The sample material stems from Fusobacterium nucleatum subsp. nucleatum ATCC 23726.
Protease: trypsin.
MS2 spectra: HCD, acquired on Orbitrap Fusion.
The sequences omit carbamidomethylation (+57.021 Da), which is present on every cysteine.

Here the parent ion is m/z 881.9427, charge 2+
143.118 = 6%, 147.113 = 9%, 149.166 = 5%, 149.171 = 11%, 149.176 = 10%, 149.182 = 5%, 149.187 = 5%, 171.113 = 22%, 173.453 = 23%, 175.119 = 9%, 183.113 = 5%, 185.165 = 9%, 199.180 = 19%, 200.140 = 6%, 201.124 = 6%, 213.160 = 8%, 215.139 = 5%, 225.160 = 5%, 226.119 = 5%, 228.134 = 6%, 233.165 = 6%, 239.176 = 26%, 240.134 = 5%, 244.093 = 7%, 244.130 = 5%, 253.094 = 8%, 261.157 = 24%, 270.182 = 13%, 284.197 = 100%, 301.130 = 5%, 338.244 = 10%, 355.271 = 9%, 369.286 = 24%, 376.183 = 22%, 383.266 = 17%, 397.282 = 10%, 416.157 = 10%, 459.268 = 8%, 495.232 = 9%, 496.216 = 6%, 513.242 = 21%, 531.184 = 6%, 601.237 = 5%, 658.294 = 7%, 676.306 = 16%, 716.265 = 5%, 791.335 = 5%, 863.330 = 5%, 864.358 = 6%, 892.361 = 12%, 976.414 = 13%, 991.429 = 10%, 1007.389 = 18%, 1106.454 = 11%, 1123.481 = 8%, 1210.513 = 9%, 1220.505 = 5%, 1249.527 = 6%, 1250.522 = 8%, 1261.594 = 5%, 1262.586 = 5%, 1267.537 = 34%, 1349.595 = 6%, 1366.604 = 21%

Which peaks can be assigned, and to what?
147.113: y1 +K | 261.157: y2 +N | 376.183: y3 +N(deam) | 513.242: y4 +H | 676.306: y5 +Y | 791.335: y6 +D | 976.414: y8 +GQ | 1123.481: y9 +F | 1210.513: y10 +S | 1267.537: y11 +G | 1366.604: y12 +V | 171.113: b2 +IG | 284.197: b3 +L | 397.282: b4 +I | 244.130: y2-NH3 | 495.232: y4-H2O | 496.216: y4-NH3 | 1106.454: y9-NH3 | 1249.527: y11-H2O | 143.118: a2 | 369.286: a4 | 185.165: IV-CO internal | 213.160: IV internal | 244.093: QD internal | 253.094: HN(deam) internal | 270.182: IVG internal | 301.130: YH internal | 383.266: GLIV internal | 416.157: DYH internal | 531.184: DYHN(deam) internal | 1250.522: y11-H2O isotope

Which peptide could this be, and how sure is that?
IGLIVGSFGQDYHN(deam)NK
How sure: 95%

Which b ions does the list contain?
b2, b3 and b4.

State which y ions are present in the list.
y1, y2, y3, y4, y5, y6, y8, y9, y10, y11 and y12.

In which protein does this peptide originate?
Peptidase S8/S53 domain-containing protein (HMPREF0397_0469, D5RB84), residues 233 to 248.